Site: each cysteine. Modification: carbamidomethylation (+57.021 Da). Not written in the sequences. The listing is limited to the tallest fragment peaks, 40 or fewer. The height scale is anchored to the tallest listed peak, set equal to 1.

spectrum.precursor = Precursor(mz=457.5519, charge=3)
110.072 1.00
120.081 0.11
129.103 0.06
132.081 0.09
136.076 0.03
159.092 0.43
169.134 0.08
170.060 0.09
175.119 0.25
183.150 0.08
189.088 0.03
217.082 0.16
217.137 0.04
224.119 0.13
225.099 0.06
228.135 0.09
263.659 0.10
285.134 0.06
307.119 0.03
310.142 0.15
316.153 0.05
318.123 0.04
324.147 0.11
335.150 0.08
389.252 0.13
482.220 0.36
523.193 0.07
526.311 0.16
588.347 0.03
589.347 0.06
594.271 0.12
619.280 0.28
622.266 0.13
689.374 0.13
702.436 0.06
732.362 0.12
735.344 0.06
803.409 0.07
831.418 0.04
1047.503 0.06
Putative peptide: WHSEVLHFCR
Probability correct: 0.99
Theoretical neutral mass: 1369.6350 Da
Matched intensity: 64%
Protein: Rho-type GTPase (rho-1, Q7RXU8)
Species: Neurospora crassa
Observed mass: 1369.634 Da
Order not shown by the fragments: W1-H2, S3-V5
Explained peaks:
110.072 1.00 Imm-H
120.081 0.11 Imm-F
129.103 0.06 none
132.081 0.09 none
136.076 0.03 none
159.092 0.43 Imm-W
169.134 0.08 none
170.060 0.09 none
175.119 0.25 y1
183.150 0.08 none
189.088 0.03 internal-SE-28
217.082 0.16 internal-SE
217.137 0.04 none
224.119 0.13 none
225.099 0.06 internal-HS
228.135 0.09 none
263.659 0.10 none
285.134 0.06 internal-HF
307.119 0.03 none
310.142 0.15 y4(2+)
316.153 0.05 internal-SEV
318.123 0.04 y2-17
324.147 0.11 b2
335.150 0.08 y2
389.252 0.13 none
482.220 0.36 y3
523.193 0.07 none
526.311 0.16 none
588.347 0.03 none
589.347 0.06 none
594.271 0.12 none
619.280 0.28 y4
622.266 0.13 none
689.374 0.13 none
702.436 0.06 none
732.362 0.12 y5
735.344 0.06 none
803.409 0.07 none
831.418 0.04 none
1047.503 0.06 y8

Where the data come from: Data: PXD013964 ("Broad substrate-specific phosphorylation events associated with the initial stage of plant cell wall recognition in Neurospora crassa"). The biological material was derived from Neurospora crassa. The sample: strain: FGSC 2489; genotype: wild type; medium: Vogel's salts, pre-grown on 2% sucrose; treatment: D-xylose; dose: 2 mM; time: 2 minute. Digestion was done with trypsin. Note that the instrument was Q Exactive.